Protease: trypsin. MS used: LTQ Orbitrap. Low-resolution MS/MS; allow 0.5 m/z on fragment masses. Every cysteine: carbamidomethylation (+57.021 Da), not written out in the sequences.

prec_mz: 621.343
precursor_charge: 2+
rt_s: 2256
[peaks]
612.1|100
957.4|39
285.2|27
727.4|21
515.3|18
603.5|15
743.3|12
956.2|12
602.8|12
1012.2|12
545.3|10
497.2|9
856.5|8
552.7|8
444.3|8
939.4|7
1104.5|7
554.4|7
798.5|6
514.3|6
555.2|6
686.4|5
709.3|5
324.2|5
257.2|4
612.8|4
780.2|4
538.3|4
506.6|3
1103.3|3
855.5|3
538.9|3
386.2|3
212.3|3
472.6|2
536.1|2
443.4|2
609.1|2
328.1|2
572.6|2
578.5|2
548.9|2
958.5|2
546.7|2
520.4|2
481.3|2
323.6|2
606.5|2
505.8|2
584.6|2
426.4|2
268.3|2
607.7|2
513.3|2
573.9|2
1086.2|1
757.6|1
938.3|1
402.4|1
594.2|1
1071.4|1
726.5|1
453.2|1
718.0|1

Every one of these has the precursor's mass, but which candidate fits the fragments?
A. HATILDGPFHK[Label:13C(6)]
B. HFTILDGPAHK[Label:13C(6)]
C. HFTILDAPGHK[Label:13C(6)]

C (HFTILDAPGHK[Label:13C(6)]).

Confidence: very strong
Annotated peaks: prec-H2O 2+ 612.1, y9 957.4, b2 285.2, b6 727.4, y5 515.3, y7 743.3, b10 2+ 545.3, y8 856.5, y10 2+ 552.7, y4 444.3, y9-H2O 939.4, y10 1104.5, b7 798.5, b6-H2O 709.3, a2 257.2, b7-H2O 780.2, b3 386.2, y9 isotope 958.5